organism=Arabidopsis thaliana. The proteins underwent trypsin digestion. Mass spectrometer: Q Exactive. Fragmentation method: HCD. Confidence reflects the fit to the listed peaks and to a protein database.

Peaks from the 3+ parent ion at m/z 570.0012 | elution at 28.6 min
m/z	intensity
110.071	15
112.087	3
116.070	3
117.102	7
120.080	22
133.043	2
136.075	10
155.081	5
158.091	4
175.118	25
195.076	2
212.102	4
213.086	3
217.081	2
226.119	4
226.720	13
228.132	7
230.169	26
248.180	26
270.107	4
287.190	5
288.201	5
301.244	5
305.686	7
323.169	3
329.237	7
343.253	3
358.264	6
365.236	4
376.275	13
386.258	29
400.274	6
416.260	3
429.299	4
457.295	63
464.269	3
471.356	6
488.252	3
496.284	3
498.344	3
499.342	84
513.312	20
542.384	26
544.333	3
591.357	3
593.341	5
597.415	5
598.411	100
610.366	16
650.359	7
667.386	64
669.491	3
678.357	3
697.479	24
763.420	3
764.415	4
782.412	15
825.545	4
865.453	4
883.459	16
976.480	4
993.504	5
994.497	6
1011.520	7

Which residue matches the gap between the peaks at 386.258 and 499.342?
Observed 113.084, residue mass 113.084, matched to leucine or isoleucine (L/I).

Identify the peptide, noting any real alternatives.
[TMT6plex]-GVLVVQTDGPPQLR
Match probability: 0.99

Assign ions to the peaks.
112.087 immonium R-17, 155.081 int. GP, 158.091 y1-17, 175.118 y1, 217.081 int. TD, 226.119 int. PQ, 228.132 int. VQ, 230.169 intact tag, 270.107 int. DGP, 287.190 b1, 288.201 y2, 305.686 y5^2, 323.169 int. PPQ, 358.264 a2, 386.258 b2, 416.260 y3, 496.284 y4-17, 499.342 b3, 513.312 y4, 593.341 y5-17, 598.411 b4, 610.366 y5, 650.359 y6-17, 667.386 y6, 669.491 a5, 697.479 b5, 782.412 y7, 865.453 y8-18, 883.459 y8, 993.504 y9-18, 994.497 y9-17, 1011.520 y9